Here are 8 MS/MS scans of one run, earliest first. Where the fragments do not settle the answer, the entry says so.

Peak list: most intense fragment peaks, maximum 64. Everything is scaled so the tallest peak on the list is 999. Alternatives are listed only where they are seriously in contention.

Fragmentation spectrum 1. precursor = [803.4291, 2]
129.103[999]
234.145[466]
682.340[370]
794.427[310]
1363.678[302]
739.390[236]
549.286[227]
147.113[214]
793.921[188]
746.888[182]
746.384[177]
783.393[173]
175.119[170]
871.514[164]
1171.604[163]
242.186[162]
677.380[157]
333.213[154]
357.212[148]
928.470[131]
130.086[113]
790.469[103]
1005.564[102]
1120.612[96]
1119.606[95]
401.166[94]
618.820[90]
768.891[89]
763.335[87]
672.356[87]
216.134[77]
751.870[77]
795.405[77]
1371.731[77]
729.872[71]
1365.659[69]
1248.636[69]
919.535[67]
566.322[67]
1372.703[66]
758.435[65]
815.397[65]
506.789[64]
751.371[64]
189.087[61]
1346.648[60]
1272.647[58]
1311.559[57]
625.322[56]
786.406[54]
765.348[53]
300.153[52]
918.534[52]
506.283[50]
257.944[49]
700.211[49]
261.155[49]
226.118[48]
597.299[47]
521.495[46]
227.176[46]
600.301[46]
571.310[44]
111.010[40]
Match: LKDENSQLKSEVSK as its M+1 isotope - secure
Theoretical neutral mass: 1603.8417 Da
Bond coverage: 12 of 13
Stretches of unproven order: S10-E11
What each peak is:
y1-H2O	129.103
y1-NH3	130.086
y1	147.113
y2-H2O	216.134
y2	234.145
b2	242.186
y3	333.213
b3	357.212
y5	549.286
b5	600.301
y6	677.380
y12(2+)	682.340
b13(2+)	729.872
y13(2+)	746.384
y13(2+) isotope	746.888
y7	790.469
precursor-H2O(2+)	793.921
precursor-NH3(2+)	794.427
b7	815.397
y8	918.534
y8 isotope	919.535
b8	928.470
y9	1005.564
y10	1119.606
y10 isotope	1120.612
y11	1248.636
b11	1272.647
y12-NH3	1346.648
y12	1363.678
b12	1371.731

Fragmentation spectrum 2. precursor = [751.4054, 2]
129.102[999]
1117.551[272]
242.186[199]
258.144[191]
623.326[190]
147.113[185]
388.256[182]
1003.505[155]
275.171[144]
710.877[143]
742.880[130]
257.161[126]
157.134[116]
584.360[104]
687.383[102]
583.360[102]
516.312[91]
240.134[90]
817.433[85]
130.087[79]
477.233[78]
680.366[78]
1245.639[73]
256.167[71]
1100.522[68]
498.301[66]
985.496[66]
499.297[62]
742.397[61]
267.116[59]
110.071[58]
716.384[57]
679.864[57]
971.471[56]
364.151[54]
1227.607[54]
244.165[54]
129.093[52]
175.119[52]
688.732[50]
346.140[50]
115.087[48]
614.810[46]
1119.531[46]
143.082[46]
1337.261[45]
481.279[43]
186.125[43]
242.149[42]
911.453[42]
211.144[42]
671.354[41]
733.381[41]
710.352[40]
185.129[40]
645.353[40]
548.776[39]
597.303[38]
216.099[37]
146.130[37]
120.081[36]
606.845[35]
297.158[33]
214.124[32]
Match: AALKNGETAEQLQK as its M+1 isotope - secure
Theoretical neutral mass: 1499.7944 Da
Bond coverage: 11 of 13
Stretches of unproven order: G6-E7
What each peak is:
a2	115.087
y1-H2O	129.102
y1-NH3	130.087
b2	143.082
y1	147.113
internal AL-CO	157.134
internal AL	185.129
internal QL	242.149
internal LK	242.186
b3	256.167
y2-H2O	257.161
y2-NH3	258.144
y2	275.171
y3	388.256
b5-NH3	481.279
b5	498.301
y4-NH3	499.297
y4	516.312
b11-NH3(2+)	548.776
y11-NH3(2+)	614.810
y11(2+)	623.326
y5	645.353
y12-NH3(2+)	671.354
y12(2+)	679.864
y12(2+) isotope	680.366
y6	716.384
precursor-NH3(2+)	742.397
y7	817.433
b10	985.496
y9	1003.505
y10-NH3	1100.522
y10	1117.551
y11	1245.639

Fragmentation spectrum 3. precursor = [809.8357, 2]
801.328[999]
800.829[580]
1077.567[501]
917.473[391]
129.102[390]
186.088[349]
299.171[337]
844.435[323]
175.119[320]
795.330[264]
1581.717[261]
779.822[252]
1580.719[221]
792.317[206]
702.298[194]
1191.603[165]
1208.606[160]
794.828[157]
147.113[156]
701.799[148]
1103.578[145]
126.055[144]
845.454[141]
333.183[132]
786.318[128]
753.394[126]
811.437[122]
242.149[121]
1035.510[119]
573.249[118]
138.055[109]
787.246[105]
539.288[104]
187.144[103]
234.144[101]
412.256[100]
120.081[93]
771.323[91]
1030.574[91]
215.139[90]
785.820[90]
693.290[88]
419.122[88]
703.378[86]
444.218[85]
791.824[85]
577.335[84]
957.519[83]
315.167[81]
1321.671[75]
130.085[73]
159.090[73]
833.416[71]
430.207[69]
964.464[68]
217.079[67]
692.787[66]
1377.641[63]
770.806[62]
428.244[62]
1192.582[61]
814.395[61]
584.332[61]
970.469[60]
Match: unassigned

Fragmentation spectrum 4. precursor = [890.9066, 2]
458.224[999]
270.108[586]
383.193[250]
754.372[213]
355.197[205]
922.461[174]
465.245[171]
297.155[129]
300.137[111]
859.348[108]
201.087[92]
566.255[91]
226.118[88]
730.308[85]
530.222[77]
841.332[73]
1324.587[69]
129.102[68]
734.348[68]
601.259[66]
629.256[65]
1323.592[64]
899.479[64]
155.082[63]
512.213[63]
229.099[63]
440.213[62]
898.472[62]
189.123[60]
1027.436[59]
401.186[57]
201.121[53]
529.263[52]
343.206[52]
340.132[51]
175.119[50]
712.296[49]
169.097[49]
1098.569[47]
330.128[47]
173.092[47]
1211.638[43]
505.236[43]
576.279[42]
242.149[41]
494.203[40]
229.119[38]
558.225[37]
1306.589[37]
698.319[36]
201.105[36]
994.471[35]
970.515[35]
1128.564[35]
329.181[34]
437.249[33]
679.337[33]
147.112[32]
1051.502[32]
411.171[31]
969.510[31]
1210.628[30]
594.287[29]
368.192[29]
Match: AEEPMATEPAPAGAPGDLG - secure
Theoretical neutral mass: 1779.7985 Da
Bond coverage: 10 of 18
Specificity: one end was not made by the enzyme
Stretches of unproven order: A1-E2, P4-M5, P9-A10, P11-G13, P15-D17, L18-G19
What each peak is:
internal PG	155.082
internal PA	169.097
a2	173.092
y2	189.123
b2	201.087
internal PM-CO	201.105
internal PAG	226.118
internal PM	229.099
internal DL	229.119
internal PGD	270.108
internal APAG	297.155
internal PMA	300.137
b3	330.128
internal PGDL	383.193
internal PMAT	401.186
y5-H2O	440.213
y5	458.224
internal PAPAGA	465.245
y6	529.263
b5	558.225
b6	629.256
b7-H2O	712.296
b7	730.308
y9	754.372
b8-H2O	841.332
b8	859.348
y11	922.461
b10	1027.436
y12	1051.502
b14	1323.592
b14 isotope	1324.587

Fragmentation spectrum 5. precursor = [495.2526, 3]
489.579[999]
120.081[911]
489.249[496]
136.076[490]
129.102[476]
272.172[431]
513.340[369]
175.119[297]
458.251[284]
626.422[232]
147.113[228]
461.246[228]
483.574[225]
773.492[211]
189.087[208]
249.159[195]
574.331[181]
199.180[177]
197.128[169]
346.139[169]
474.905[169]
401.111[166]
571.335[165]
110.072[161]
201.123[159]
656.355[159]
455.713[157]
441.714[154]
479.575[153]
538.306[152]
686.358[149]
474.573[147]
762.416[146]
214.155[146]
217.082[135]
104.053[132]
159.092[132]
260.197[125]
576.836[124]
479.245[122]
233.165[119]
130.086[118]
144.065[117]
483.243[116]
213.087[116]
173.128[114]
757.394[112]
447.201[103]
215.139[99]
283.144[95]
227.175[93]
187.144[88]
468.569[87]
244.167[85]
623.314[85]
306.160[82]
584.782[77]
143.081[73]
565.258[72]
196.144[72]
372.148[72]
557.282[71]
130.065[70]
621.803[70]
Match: QLLTLSSELSQAR + a calcium ion in place of two protons (+37.947 Da) (site open) - uncertain
What each peak is:
y1	175.119
a2	214.155
y4	461.246
precursor-H2O(3+)	489.249
precursor-NH3(3+)	489.579
y10(2+)	565.258
y5	574.331
y11(2+)	621.803

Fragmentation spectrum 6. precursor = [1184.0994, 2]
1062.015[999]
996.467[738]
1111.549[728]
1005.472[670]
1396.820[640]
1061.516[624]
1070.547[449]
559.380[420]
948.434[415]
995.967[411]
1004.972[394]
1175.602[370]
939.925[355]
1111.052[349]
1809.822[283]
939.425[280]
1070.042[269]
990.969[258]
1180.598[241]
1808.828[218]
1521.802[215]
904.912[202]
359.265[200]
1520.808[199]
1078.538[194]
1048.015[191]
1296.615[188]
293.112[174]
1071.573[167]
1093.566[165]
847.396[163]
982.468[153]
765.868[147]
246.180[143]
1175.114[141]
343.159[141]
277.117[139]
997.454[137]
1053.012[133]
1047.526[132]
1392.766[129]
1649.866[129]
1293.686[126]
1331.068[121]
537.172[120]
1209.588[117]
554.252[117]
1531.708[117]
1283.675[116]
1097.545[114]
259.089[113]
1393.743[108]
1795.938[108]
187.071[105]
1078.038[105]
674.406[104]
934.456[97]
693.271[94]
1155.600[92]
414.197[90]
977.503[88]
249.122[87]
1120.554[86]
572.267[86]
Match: unidentified

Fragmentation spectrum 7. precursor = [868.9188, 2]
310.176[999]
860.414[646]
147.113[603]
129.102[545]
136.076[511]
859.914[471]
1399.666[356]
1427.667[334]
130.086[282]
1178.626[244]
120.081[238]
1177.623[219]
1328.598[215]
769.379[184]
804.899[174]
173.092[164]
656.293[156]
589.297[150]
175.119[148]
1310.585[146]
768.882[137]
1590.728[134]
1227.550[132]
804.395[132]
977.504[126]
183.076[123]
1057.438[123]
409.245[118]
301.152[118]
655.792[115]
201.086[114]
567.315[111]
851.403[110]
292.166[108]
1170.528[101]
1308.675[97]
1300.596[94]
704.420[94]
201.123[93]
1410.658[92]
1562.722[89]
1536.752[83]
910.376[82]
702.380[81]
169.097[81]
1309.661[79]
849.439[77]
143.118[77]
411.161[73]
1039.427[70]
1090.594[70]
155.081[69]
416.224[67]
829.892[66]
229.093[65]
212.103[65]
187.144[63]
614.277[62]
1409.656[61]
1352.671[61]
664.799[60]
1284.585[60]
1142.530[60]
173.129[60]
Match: not identified

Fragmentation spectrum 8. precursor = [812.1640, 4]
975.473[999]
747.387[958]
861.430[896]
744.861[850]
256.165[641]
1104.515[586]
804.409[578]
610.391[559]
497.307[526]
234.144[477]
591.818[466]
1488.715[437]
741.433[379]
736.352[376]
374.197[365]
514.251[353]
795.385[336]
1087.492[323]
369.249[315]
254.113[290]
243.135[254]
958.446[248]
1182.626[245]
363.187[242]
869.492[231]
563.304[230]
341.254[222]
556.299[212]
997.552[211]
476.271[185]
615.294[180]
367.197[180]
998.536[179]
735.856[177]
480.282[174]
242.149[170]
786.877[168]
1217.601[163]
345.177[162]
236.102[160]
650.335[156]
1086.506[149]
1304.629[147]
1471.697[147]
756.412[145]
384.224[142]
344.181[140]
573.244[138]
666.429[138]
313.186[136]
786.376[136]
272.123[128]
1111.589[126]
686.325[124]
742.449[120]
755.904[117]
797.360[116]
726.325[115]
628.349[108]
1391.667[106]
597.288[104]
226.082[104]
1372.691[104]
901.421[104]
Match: LAALQLMQQNASQLETP(ox)SSLENGGPSSLESK as its M+1 isotope - favoured; or LAALQLM(ox)QQNASQLETPSSLENGGPSSLESK as its M+1 isotope - outside chance
What each peak is (first sequence):
y2	234.144
internal LQ	242.149
internal LE	243.135
internal PSS-H2O	254.113
b3	256.165
internal PSS	272.123
internal ALQ	313.186
a4	341.254
internal LET	344.181
y3-H2O	345.177
y3	363.187
b4	369.249
y7(2+)	374.197
internal AALQ	384.224
y4	476.271
b5-NH3	480.282
b5	497.307
internal PSSLE	514.251
y5	563.304
b6	610.391
y6	650.335
b7	741.433
y7	747.387
y8	804.409
y9	861.430
b8	869.492
y10-NH3	958.446
y10	975.473
b9	997.552
y11-H2O	1086.506
y11-NH3	1087.492
y11	1104.515
b10	1111.589
b11	1182.626
y12	1217.601
y13	1304.629
y14	1391.667

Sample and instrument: The study covers Homo sapiens and Mus musculus. Enzyme: trypsin. What were the spectra measured on? Q Exactive.